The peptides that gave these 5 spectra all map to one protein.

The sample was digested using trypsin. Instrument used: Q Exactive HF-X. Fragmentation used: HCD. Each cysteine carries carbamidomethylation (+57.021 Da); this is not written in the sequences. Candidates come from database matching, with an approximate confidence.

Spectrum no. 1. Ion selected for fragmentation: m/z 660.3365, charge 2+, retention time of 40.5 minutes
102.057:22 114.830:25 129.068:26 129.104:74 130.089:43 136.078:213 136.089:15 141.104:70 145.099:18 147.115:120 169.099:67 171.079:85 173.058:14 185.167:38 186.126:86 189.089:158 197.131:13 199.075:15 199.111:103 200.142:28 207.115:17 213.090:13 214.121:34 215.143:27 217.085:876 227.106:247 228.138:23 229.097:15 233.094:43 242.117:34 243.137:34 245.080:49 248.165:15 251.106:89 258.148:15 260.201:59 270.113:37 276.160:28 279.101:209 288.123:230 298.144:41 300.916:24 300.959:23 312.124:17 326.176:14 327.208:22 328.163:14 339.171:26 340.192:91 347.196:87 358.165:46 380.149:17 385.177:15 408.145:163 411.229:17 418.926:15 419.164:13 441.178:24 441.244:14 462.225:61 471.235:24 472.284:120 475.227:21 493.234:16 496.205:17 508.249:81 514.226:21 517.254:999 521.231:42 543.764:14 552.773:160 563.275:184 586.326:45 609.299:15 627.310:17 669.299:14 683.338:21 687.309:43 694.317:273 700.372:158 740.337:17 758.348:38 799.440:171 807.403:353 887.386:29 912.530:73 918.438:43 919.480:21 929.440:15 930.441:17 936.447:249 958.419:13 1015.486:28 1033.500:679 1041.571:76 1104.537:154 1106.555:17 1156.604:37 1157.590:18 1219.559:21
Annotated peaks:
  147.115 y1 +K
  260.201 y2 +I
  472.284 y4 +PD
  586.326 y5 +N
  700.372 y6 +N
  799.440 y7 +V
  912.530 y8 +L
  1041.571 y9 +E
  1156.604 y10 +D
  279.101 b2 +YD
  408.145 b3 +E
  521.231 b4 +L
  129.104 y1-H2O
  130.089 y1-NH3
  683.338 y6-NH3
  251.106 a2
  380.149 a3
  493.234 a4
  102.057 immonium E
  136.078 immonium Y
Peptide candidates:
1) YDELVNNPDIK, 0.99
Likely also present: TDAPELMTDAEK (2+), giving b2 217.085, y2 276.160, b3 288.123, y3 347.196, b4 385.177, y4 462.225, y5 563.275, b6 627.310, y6 694.317, b7 758.348, y7 807.403, y8 936.447, y9 1033.500, y10 1104.537, y11 1219.559

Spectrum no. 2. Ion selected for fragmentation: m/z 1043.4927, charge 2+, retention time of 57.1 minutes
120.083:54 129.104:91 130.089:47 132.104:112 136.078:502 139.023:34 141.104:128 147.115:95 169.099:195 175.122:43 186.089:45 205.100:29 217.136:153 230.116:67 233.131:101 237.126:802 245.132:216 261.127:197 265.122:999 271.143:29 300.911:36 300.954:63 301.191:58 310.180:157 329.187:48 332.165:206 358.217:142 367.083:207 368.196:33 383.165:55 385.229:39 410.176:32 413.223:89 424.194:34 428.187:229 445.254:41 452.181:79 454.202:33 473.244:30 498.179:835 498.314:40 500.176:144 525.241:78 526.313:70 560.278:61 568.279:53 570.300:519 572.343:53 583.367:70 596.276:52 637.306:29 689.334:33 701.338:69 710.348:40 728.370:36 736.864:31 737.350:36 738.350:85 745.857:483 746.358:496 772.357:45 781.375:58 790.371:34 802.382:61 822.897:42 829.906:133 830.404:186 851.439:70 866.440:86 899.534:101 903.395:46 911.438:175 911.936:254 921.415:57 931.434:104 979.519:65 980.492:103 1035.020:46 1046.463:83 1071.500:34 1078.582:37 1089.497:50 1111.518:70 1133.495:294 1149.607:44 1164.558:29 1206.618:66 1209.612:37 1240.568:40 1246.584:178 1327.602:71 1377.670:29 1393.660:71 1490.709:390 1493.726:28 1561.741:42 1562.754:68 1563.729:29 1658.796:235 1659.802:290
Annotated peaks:
  147.115 y1 +K
  310.180 y2 +Y
  473.244 y3 +Y
  570.300 y4 +P
  701.338 y5 +M
  931.434 y7 +ET
  1046.463 y8 +D
  1133.495 y9 +S
  1246.584 y10 +L
  1393.660 y11 +F
  1490.709 y12 +P
  745.857 y12^2
  1561.741 y13 +A
  781.375 y13^2
  1658.796 y14 +P
  829.906 y14^2
  911.438 y15^2 +Y
  265.122 b2 +TY
  428.187 b3 +Y
  525.241 b4 +P
  596.276 b5 +A
  129.104 y1-H2O
  130.089 y1-NH3
  737.350 y12-NH3^2
  410.176 b3-H2O
  237.126 a2
  568.279 a5
  141.104 internal-PA-CO
  169.099 internal-PA
  217.136 internal-PF-CO
  233.131 internal-YP-CO
  245.132 internal-PF
  261.127 internal-YP
  332.165 internal-YPA
  358.217 internal-PFL
  413.223 internal-PAPF
  424.194 internal-YYP
  560.278 internal-PFLSD
  120.083 immonium F
  136.078 immonium Y
  746.358 y12^2 isotope
  830.404 y14^2 isotope
  911.936 y15^2 isotope
  1562.754 y13 isotope
  1659.802 y14 isotope
Peptide candidates:
1) TYYPAPFLSDETMPYYK, 0.99

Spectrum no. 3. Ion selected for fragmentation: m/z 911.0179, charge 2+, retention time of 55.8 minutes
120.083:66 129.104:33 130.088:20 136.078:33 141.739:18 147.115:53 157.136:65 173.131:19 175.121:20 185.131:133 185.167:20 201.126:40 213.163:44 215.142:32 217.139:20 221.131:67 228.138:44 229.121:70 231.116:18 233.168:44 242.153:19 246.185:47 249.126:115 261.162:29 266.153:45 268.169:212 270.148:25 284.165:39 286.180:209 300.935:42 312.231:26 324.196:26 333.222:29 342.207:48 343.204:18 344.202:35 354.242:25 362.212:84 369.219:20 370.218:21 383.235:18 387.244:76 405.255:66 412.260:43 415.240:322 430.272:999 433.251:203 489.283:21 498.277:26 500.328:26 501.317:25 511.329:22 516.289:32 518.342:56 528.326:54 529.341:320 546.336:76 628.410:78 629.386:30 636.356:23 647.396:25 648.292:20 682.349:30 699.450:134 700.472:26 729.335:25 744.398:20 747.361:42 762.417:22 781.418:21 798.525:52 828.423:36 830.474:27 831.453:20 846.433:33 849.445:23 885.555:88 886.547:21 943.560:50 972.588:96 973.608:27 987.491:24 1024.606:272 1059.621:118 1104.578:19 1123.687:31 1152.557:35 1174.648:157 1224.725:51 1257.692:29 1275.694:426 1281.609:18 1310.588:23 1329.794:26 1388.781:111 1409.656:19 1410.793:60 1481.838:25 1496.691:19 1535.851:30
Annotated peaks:
  147.115 y1 +K
  246.185 y2 +V
  333.222 y3 +S
  430.272 y4 +P
  529.341 y5 +V
  628.410 y6 +V
  699.450 y7 +A
  798.525 y8 +V
  885.555 y9 +S
  972.588 y10 +S
  1059.621 y11 +S
  1174.648 y12 +D
  1275.694 y13 +T
  1388.781 y14 +I
  1535.851 y15 +F
  185.131 b2 +AL
  286.180 b3 +T
  433.251 b4 +F
  546.336 b5 +I
  762.417 b7 +TD
  849.445 b8 +S
  129.104 y1-H2O
  130.088 y1-NH3
  412.260 y4-H2O
  511.329 y5-H2O
  1257.692 y13-H2O
  268.169 b3-H2O
  415.240 b4-H2O
  528.326 b5-H2O
  744.398 b7-H2O
  1104.578 b11-H2O
  157.136 a2
  405.255 a4
  518.342 a5
  215.142 internal-LT
  221.131 internal-TF-CO
  231.116 internal-TF-H2O
  233.168 internal-FI-CO
  249.126 internal-TF
  261.162 internal-FI
  266.153 internal-VPS-H2O
  284.165 internal-VPS
  344.202 internal-LTF-H2O
  362.212 internal-LTF
  383.235 internal-VVPS
  120.083 immonium F
Peptide candidates:
1) ALTFITDSSSVAVVPSVK, 0.99
Likely also present: INVNTECQEVFAAATR (2+), giving y1 175.121, b2 228.138, y5 489.283, y6 636.356, y10 1152.557, y11 1281.609, y13 1496.691

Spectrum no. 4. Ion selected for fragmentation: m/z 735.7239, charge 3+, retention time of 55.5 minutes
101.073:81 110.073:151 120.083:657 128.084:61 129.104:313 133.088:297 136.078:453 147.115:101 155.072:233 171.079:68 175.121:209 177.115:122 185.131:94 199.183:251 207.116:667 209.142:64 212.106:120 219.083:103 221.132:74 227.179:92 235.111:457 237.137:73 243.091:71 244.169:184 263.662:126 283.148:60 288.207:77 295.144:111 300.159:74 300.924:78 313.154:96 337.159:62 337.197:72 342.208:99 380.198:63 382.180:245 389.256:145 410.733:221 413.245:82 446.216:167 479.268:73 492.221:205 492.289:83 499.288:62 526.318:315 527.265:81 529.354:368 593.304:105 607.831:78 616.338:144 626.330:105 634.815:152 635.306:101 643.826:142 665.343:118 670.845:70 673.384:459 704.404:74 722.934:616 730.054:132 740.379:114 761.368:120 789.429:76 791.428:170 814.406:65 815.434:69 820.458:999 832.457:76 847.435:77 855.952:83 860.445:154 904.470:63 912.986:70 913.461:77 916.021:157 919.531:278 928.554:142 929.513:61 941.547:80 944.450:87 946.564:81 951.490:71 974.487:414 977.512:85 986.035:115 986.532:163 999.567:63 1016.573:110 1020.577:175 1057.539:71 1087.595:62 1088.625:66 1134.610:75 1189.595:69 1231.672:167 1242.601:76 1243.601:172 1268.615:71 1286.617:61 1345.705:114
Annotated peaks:
  175.121 y1 +R
  288.207 y2 +L
  389.256 y3 +T
  526.318 y4 +H
  263.662 y4^2
  673.384 y5 +F
  337.197 y5^2
  820.458 y6 +F
  410.733 y6^2
  919.531 y7 +V
  1020.577 y8 +T
  1134.610 y9 +N
  1231.672 y10 +P
  616.338 y10^2
  1345.705 y11 +N
  791.428 y13^2 +HV
  855.952 y14^2 +E
  986.035 y16^2 +FL
  235.111 b2 +AY
  382.180 b3 +F
  761.368 b6 +LEH
  860.445 b7 +V
  974.487 b8 +N
  593.304 b10^2 +PN
  1286.617 b11 +T
  643.826 b11^2
  607.831 y10-NH3^2
  847.435 y14-NH3^2
  977.512 y16-NH3^2
  527.265 b9-H2O^2
  1268.615 b11-H2O
  634.815 b11-H2O^2
  635.306 b11-NH3^2
  207.116 a2
  730.054 prec-NH3^3
  209.142 internal-HV-CO
  212.106 internal-NP
  237.137 internal-HV
  295.144 internal-PNT-H2O
  313.154 internal-PNT
  380.198 internal-LEH
  479.268 internal-LEHV
  110.073 immonium H
  120.083 immonium F
  136.078 immonium Y
  986.532 y16^2 isotope
Peptide candidates:
1) AYFLEHVNPNTVFFHTLR, 0.99

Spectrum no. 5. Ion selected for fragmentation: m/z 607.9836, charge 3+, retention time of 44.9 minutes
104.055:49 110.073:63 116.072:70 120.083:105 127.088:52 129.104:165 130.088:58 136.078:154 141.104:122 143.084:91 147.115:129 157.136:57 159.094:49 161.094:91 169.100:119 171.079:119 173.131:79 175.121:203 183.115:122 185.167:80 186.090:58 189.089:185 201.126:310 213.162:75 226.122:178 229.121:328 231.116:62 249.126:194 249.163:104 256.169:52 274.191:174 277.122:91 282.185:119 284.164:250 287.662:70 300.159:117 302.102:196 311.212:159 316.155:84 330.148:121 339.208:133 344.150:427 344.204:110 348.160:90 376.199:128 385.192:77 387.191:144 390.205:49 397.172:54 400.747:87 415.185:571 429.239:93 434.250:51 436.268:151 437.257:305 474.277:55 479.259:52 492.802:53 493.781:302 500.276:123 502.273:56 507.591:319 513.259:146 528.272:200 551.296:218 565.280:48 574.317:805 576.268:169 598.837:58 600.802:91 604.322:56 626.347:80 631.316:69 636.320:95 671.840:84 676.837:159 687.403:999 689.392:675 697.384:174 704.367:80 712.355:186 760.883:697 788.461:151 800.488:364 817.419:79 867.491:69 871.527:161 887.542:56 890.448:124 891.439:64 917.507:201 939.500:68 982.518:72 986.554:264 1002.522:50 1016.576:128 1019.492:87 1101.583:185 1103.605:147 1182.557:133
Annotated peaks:
  147.115 y1 +K
  390.205 y3 +NE
  576.268 y5 +GE
  704.367 y6 +K
  890.448 y7 +W
  1019.492 y8 +E
  1182.557 y9 +Y
  676.837 y11^2 +GL
  712.355 y12^2 +A
  760.883 y13^2 +P
  507.591 y13^3
  817.419 y14^2 +I
  189.089 b2 +ST
  129.104 y1-H2O
  130.088 y1-NH3
  171.079 b2-H2O
  284.164 b3-H2O
  161.094 a2
  136.078 immonium Y
  159.094 immonium W
Peptide candidates:
1) STIPAGLYEWKGENEK, 0.99
Likely also present: LDDAIIHYVR (2+), giving y1 175.121, b2 229.121, y2 274.191, b3 344.150, b4 415.185, y3 437.257, b5 528.272, y4 574.317, y5 687.403, y6 800.488, y7 871.527, y8 986.554, y9 1101.583

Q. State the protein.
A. Ribonucleoside-diphosphate reductase (nrdE, A0AAW9JVT6, Carnobacterium maltaromaticum).

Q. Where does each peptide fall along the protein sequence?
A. AYFLEHVNPNTVFFHTLR (41-58), YDELVNNPDIK (329-339), ALTFITDSSSVAVVPSVK (439-456), TYYPAPFLSDETMPYYK (616-632), STIPAGLYEWKGENEK (665-680).

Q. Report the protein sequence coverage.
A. 11% of the sequence (80 out of 724 residues).